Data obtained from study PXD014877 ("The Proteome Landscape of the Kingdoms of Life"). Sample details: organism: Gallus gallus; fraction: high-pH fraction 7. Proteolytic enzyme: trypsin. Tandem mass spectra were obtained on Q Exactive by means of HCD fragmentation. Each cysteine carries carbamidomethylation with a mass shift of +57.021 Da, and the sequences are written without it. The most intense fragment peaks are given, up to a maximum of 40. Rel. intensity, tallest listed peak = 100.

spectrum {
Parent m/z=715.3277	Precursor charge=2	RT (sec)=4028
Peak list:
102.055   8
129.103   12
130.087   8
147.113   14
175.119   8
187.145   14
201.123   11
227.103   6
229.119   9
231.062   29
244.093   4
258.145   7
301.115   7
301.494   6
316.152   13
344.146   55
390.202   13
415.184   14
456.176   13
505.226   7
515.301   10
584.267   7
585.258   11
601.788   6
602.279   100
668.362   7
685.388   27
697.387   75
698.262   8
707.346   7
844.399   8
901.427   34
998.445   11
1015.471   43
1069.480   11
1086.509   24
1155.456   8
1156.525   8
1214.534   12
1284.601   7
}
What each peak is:
102.055: immonium E
129.103: y1-H2O
130.087: y1-NH3
147.113: y1
201.123: int(DL-CO)
229.119: int(DL)
231.062: b2
244.093: int(NE)
258.145: y2-H2O
301.115: int(NGE)
316.152: a3
344.146: b3
390.202: y3
415.184: b4
456.176: int(PDNE)
505.226: y4
584.267: y5-H2O
585.258: y5-NH3
602.279: y5
698.262: b7-NH3
844.399: y7
901.427: y8
998.445: y9-NH3
1015.471: y9
1069.480: y10-NH3
1086.509: y10
Sequence: DDLANGELPDNEK (prob. 99%)
Mods: none; Mass error: +2.8 ppm; Share of listed intensity explained: 71%; Cleavages seen: 9 of 12; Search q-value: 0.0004; Protein: Transport and Golgi organization protein 1 homolog (MIA3, A0A8V0YZN6); Position in protein: 1515-1527; Observed mass: 1428.641 Da